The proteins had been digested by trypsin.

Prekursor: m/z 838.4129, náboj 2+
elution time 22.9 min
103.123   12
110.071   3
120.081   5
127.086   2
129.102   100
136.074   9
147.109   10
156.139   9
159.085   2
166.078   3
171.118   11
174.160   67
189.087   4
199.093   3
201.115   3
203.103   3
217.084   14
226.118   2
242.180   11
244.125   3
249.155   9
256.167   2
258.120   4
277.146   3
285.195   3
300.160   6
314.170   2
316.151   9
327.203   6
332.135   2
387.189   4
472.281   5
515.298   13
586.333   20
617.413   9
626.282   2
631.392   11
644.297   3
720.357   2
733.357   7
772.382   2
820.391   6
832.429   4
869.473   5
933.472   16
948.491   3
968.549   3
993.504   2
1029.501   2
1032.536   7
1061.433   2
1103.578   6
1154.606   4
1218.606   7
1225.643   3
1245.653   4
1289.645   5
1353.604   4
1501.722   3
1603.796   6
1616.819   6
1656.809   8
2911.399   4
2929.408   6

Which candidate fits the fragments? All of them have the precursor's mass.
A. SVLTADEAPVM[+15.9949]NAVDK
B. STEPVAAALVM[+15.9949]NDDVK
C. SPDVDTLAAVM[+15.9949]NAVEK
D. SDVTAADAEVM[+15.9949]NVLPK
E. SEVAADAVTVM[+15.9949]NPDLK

E. b and y ions matched in the spectrum: 1 for A, 1 for B, 1 for C, 0 for D and 12 for E.

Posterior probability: 0.99
Peaks accounted for:
* 129.102 = y1-H2O
* 933.472 = y8
* 217.084 = b2
* 316.151 = b3
* 1218.606 = y11
* 1032.536 = y9
* 733.357 = y6
* 1103.578 = y10
* 869.473 = y8-CH4SO
* 472.281 = y4
* 1289.645 = y12
* 832.429 = y7
* 387.189 = b4
* 1154.606 = y11-CH4SO
* 189.087 = a2
* 1225.643 = y12-CH4SO
* 968.549 = y9-CH4SO
* 644.297 = b7
* 626.282 = b7-H2O